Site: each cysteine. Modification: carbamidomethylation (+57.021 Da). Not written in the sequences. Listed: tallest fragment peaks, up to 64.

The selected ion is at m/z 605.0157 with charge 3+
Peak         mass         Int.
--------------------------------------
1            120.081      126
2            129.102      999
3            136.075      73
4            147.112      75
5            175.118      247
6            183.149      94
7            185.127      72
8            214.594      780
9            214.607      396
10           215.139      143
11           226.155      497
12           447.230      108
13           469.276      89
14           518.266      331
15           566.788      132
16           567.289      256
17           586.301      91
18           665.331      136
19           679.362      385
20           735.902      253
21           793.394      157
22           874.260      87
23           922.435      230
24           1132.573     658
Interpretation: unidentified

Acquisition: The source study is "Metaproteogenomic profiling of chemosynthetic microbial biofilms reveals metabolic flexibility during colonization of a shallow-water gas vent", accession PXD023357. Recorded for this sample: organism: microbial mat metagenome (Epsilon- and Gammaproteobacteria); material: filamentous microbial biofilm; setting: shallow-water marine gas vent, about 3 m depth; extract: total protein, Laemmli buffer and urea, in-gel trypsin digest; method: label-free nanoLC-MS/MS, C18, Q Exactive HF, data-dependent acquisition. Peptides were produced with trypsin as the protease.